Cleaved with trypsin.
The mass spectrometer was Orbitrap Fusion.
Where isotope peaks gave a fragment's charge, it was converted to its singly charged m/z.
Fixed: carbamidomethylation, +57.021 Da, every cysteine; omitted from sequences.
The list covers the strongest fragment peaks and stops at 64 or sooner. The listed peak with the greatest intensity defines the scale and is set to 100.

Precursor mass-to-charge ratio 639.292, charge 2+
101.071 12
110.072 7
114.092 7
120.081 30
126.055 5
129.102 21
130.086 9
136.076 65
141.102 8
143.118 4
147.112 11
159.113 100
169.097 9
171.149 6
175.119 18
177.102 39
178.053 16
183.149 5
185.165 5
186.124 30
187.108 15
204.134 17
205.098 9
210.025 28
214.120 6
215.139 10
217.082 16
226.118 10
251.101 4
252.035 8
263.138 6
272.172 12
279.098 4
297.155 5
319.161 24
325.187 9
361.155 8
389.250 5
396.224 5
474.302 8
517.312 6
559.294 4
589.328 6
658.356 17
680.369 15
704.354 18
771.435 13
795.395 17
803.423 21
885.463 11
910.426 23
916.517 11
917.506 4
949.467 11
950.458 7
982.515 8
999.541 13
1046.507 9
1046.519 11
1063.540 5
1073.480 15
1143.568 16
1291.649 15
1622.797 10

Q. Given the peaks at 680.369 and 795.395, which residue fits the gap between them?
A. Here the gap is 115.026, a match for aspartate (D) with its residue mass of 115.027.

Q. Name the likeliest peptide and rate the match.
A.
- GFYDDYQTLR	very strong

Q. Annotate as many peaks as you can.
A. {"immonium Q": 101.071, "immonium F": 120.081, "immonium Y": 136.076, "y1": 175.119, "a2": 177.102, "b2": 205.098, "y3": 389.250, "y4": 517.312, "y5": 680.369, "y6": 795.395, "y7": 910.426, "y8": 1073.480}

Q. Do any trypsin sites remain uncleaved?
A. Zero missed sites.

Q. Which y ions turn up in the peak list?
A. y1, y3, y4, y5, y6, y7 and y8.

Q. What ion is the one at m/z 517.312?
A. m/z 517.312, ion y4, the last 4 residues (QTLR), charge 1+.